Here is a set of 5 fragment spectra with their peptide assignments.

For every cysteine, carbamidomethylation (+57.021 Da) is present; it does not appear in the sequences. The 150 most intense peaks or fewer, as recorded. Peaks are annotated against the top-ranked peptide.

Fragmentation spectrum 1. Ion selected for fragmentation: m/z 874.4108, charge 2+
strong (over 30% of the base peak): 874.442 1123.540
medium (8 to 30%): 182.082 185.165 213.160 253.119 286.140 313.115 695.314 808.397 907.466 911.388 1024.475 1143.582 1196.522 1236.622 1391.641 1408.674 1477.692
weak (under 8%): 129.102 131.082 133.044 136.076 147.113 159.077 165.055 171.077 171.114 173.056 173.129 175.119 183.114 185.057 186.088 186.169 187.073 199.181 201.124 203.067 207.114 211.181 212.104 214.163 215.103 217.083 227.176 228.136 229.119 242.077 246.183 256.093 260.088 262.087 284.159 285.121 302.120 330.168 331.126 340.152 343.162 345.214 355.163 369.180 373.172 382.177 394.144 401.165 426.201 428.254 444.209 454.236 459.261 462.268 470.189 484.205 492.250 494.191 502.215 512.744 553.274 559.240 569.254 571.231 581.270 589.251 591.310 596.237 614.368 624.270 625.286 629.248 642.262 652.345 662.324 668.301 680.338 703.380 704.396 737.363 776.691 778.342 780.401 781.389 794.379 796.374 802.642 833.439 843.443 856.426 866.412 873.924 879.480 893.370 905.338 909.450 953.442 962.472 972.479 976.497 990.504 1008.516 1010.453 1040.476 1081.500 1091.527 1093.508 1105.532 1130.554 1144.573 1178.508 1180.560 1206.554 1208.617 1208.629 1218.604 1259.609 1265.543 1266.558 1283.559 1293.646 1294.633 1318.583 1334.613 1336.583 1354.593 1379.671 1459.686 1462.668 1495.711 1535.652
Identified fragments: 131.082 [int(AS-CO)], 136.076 [imm. Y], 159.077 [int(AS)], 171.114 [int(AV)], 173.056 [int(GD)], 173.129 [int(VT-CO)], 182.082 [y1], 183.114 [int(VT-H2O)], 185.057 [int(DS-H2O)], 185.165 [a2], 186.169 [a2 13C], 187.073 [int(DA)], 201.124 [int(VT)], 203.067 [int(DS)], 213.160 [b2], 214.163 [b2 13C], 217.083 [int(TD)], 228.136 [int(GAV)], 229.119 [int(DL)], 242.077 [int(GDS-H2O)], 253.119 [y2], 260.088 [int(GDS)], 286.140 [int(DLG)], 330.168 [int(TDL)], 331.126 [int(GDAS)], 340.152 [y3], 343.162 [int(VGDA)], 373.172 [int(LGDS)], 401.165 [int(DLGD)], 454.236 [b10 2+], 494.191 [y5-H2O], 553.274 [b12-H2O 2+], 625.286 [y6], 652.345 [a7], 662.324 [b7-H2O], 680.338 [b7], 737.363 [b8], 780.401 [a9], 808.397 [b9], 907.466 [b10], 990.504 [b11-H2O], 1008.516 [b11], 1105.532 [b12-H2O], 1123.540 [b12], 1208.629 [a13], 1218.604 [b13-H2O], 1236.622 [b13], 1293.646 [b14], 1408.674 [b15], 1477.692 [b16-H2O], 1495.711 [b16], 1535.652 [y16]
Proposed peptide: LVGDASHGAVTDLGDSAY
Estimated confidence: 0.99
Monoisotopic mass: 1746.8061 Da | Backbone bonds with an ion: 12 of 17

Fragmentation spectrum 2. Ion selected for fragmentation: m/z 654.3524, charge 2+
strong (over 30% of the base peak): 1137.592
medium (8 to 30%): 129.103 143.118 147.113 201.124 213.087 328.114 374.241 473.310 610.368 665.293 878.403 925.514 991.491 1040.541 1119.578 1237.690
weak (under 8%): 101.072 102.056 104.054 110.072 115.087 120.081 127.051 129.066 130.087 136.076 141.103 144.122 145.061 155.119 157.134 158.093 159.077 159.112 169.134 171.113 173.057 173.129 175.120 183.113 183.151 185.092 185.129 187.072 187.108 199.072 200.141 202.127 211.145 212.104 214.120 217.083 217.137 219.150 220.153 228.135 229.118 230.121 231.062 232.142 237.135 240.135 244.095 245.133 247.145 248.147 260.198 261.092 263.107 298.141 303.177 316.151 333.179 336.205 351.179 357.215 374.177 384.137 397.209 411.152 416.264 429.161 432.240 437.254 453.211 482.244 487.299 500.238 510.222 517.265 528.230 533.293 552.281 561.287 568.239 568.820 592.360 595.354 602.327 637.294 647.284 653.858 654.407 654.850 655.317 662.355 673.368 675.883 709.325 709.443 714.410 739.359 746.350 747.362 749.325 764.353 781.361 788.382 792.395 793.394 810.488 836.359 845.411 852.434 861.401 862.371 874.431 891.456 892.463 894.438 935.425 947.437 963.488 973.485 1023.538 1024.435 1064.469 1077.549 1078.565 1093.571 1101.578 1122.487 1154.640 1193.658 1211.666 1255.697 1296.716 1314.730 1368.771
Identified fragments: 110.072 [imm. H], 129.103 [y1-H2O], 130.087 [y1-NH3], 143.118 [a2], 144.122 [a2 13C], 147.113 [y1], 171.113 [b2], 173.129 [int(TV-CO)], 183.113 [int(TV-H2O)], 183.151 [int(LP-CO)], 185.092 [int(PD-CO)], 199.072 [int(DT-H2O)], 200.141 [int(NI-CO)], 201.124 [int(TV)], 202.127 [int(TV) 13C], 211.145 [int(LP)], 213.087 [int(PD)], 214.120 [int(VN)], 217.083 [int(DT)], 228.135 [int(NI)], 231.062 [int(DD)], 237.135 [int(VH)], 260.198 [y2], 298.141 [int(DTV-H2O)], 316.151 [int(DTV)], 328.114 [int(PDD)], 336.205 [int(VHV)], 351.179 [int(HVN)], 357.215 [y3-NH3], 374.241 [y3], 429.161 [int(PDDT)], 437.254 [int(TVHV)], 453.211 [int(DTVH)], 473.310 [y4], 528.230 [int(PDDTV)], 610.368 [y5], 665.293 [int(PDDTVH)], 709.443 [y6], 810.488 [y7], 925.514 [y8], 1040.541 [y9], 1119.578 [y10-H2O], 1137.592 [y10]
Proposed peptide: GLPDDTVHVNIK
Estimated confidence: 0.99
Monoisotopic mass: 1306.6881 Da | Backbone bonds with an ion: 10 of 11

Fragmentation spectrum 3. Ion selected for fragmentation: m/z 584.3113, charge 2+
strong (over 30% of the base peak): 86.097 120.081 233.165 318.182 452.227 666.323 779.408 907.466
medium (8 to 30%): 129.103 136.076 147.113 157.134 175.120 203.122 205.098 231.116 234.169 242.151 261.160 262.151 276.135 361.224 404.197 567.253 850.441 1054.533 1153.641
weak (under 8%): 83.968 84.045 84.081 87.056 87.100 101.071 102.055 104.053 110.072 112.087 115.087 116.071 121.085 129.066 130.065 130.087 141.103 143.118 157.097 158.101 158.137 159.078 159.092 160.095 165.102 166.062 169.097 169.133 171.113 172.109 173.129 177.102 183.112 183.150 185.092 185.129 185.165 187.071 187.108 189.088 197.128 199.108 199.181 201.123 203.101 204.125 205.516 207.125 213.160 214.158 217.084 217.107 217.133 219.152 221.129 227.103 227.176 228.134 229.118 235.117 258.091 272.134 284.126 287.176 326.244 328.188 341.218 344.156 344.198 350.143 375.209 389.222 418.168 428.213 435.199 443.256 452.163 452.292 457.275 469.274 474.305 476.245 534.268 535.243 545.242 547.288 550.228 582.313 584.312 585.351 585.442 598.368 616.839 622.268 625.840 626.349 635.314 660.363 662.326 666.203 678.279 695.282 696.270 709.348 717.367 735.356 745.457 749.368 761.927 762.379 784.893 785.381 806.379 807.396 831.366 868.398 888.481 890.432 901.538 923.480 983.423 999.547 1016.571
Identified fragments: 86.097 [imm. L/I], 87.056 [imm. N], 87.100 [imm. L/I 13C], 101.071 [int(GA-CO)], 112.087 [imm. R-NH3], 120.081 [imm. F], 121.085 [imm. F 13C], 129.066 [int(GA)], 136.076 [imm. Y], 157.134 [int(AL-CO)], 158.137 [int(AL-CO) 13C], 175.120 [y1], 177.102 [int(FG-CO)], 185.129 [int(AL)], 185.165 [int(LV-CO)], 205.098 [int(FG)], 213.160 [int(LV)], 233.165 [a2], 234.169 [a2 13C], 242.151 [int(GAL)], 261.160 [b2], 272.134 [y2-NH3], 276.135 [int(FGA)], 318.182 [b3], 328.188 [int(LVD)], 341.218 [int(GALV)], 361.224 [a4], 389.222 [b4], 435.199 [y3-NH3], 452.227 [y3], 550.228 [y4-NH3], 567.253 [y4], 584.312 [precursor 2+], 666.323 [y5], 762.379 [y6-NH3], 779.408 [y6], 850.441 [y7], 890.432 [y8-NH3], 907.466 [y8], 1054.533 [y9]
Proposed peptide: LFGALVDYNR
Estimated confidence: 0.99
Monoisotopic mass: 1166.6084 Da | Backbone bonds with an ion: 8 of 9

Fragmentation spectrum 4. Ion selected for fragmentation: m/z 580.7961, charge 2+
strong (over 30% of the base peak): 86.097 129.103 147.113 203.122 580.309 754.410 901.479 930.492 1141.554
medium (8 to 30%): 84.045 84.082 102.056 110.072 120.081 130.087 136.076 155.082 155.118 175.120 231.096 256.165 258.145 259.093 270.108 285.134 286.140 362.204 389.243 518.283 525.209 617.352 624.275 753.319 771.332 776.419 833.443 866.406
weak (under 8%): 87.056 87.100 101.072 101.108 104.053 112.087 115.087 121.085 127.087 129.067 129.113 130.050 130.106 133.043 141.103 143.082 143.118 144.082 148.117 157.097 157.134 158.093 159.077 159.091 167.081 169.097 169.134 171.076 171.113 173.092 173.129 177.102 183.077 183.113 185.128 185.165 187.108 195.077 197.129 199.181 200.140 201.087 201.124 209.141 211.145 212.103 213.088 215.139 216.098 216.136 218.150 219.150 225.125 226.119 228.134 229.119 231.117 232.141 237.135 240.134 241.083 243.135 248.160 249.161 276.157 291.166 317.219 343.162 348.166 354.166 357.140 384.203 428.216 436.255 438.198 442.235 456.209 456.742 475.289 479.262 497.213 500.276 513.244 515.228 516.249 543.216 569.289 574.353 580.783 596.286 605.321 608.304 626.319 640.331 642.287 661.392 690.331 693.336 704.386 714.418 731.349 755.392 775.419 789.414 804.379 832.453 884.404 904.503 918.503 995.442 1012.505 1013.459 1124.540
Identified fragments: 84.082 [imm. K-NH3], 86.097 [imm. L/I], 87.100 [imm. L/I 13C], 101.108 [imm. K], 104.053 [imm. M], 129.103 [y1-H2O], 130.087 [y1-NH3], 147.113 [y1], 148.117 [y1 13C], 203.122 [a2], 216.098 [int(AGS)], 216.136 [y2-H2O], 231.117 [b2], 270.108 [int(PGD)], 291.166 [y3], 357.140 [int(PGDS)], 362.204 [y4], 456.209 [int(PGDSV)], 456.742 [y10-H2O 2+], 475.289 [y5], 574.353 [y6], 661.392 [y7], 776.419 [y8], 833.443 [y9], 930.492 [y10]
Proposed peptide: VMPGDSVIAGSK
Estimated confidence: 0.90
Monoisotopic mass: 1159.5907 Da | Backbone bonds with an ion: 9 of 11

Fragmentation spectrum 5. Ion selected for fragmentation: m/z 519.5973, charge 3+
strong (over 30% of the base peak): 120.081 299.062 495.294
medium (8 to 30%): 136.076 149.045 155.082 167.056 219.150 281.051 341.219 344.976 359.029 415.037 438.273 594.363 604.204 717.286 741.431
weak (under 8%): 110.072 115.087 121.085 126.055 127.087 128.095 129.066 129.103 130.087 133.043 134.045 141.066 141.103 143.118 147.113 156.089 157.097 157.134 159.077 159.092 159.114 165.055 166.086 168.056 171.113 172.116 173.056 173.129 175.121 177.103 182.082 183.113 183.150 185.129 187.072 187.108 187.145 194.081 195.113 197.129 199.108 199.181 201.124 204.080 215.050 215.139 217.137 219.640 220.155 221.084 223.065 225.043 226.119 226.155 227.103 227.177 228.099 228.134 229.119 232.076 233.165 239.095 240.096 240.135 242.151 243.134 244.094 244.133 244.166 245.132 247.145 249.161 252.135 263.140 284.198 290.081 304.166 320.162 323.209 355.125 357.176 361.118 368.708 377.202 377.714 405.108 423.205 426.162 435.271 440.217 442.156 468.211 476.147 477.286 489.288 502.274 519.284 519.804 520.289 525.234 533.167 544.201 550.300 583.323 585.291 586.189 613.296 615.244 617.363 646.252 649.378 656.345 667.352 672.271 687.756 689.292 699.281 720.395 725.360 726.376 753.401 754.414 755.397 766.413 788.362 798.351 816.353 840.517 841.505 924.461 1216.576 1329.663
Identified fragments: 120.081 [imm. F], 121.085 [imm. F 13C], 129.103 [y1-H2O], 130.087 [y1-NH3], 133.043 [imm. C(cam)], 147.113 [y1], 171.113 [y3 2+], 204.080 [a2], 219.640 [y4 2+], 226.155 [y2-H2O], 232.076 [b2], 242.151 [int(AGI)], 244.094 [int(DAG)], 244.166 [y2], 252.135 [int(GPP)], 304.166 [int(FVG)], 323.209 [y3-H2O], 341.219 [y3], 357.176 [int(DAGI)], 361.118 [b3], 405.108 [int(CED)], 438.273 [y4], 476.147 [b4], 495.294 [y5], 586.189 [b6-H2O], 594.363 [y6], 604.204 [b6], 689.292 [a7], 699.281 [b7-H2O], 717.286 [b7], 741.431 [y7], 788.362 [a8], 798.351 [b8-H2O], 816.353 [b8], 1216.576 [b12]
Proposed peptide: ACEDAGIVFVGPPPK
Estimated confidence: 0.99
Monoisotopic mass: 1555.7705 Da | Backbone bonds with an ion: 12 of 14

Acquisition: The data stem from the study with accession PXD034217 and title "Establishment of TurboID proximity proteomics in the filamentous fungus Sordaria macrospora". Sample: Sordaria macrospora. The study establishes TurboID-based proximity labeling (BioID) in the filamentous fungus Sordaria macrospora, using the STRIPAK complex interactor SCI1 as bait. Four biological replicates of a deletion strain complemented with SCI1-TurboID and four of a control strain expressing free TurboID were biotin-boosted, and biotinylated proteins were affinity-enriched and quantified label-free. Mycelium ground in liquid nitrogen, lysed, SDS-denatured; biotinylated proteins enriched on Strep-Tactin Sepharose, short SDS-PAGE, in-gel trypsin digest, C18 StageTips; nanoLC C18 50 cm, Q Exactive HF, HCD, label-free quantification (MaxQuant). Proteolysis: trypsin. Source instrument: Q Exactive HF. The peak lists were processed by MaxQuant, which moves fragments of known charge to their 1+ m/z.